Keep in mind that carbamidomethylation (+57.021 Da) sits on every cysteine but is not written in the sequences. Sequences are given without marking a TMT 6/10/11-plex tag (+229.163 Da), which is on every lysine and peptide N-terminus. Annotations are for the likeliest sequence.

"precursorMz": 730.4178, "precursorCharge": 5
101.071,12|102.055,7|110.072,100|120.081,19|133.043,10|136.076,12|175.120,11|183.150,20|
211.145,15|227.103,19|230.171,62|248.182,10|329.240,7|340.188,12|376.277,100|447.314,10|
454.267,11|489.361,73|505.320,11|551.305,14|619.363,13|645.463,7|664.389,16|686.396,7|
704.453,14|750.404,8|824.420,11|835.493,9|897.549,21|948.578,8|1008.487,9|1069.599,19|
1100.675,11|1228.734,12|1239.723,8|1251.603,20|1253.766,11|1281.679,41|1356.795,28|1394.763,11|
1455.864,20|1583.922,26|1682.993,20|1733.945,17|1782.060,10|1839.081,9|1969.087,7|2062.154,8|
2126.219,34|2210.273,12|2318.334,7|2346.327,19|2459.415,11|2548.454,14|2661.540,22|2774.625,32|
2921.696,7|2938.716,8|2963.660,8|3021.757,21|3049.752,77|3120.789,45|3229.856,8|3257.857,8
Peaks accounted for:
immonium Q	101.071
immonium E	102.055
immonium H	110.072
cleaved tag	230.171
b1	329.240
y1	376.277
y2	489.361
b4	686.396
y25³⁺	1069.599
b6	1100.675
b7	1228.734
b8	1356.795
b9	1455.864
b10	1583.922
b11	1682.993
b12	1782.060
b13	1839.081
a17	2318.334
b17	2346.327
b18	2459.415
Leading candidate: VLEDGKQQVQVVGLQEHLVNSADDVIK
Confidence: confident, 99%
Runners-up: n/a
Mods: only the fixed ones | Elemental formula: C152[13C]12H274N39[15N]3O50 | Precursor error: +0.6 ppm | Share of listed intensity explained: 44% | Backbone bonds with an ion: 15 of 26 | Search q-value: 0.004 | Source protein: Kinesin-like protein KIF2C (KIF2C, Q99661) | Species: Homo sapiens | Neutral mass: 3647.053 Da | Residues whose order the peaks leave open: E3-D4, G5-K6, L14-H17, V19-V25

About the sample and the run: Taxonomy: Homo sapiens. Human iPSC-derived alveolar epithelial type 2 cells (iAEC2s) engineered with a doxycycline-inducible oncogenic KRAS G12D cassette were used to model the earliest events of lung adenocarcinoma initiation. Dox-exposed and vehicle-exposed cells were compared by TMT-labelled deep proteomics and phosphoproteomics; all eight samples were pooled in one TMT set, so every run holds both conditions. Sample conditions: strain: iPSC line with NKX2-1 GFP and SFTPC tdTomato reporters; material: iPSC-derived alveolar epithelial type 2 cells; genotype: doxycycline-inducible KRAS G12D in AAVS1; extract: whole proteome; tmt mix: doxycycline vs vehicle. Digestion of the proteins employed trypsin. Instrument: Q Exactive HF-X. Where isotope peaks gave a fragment's charge, it was converted to its singly charged m/z.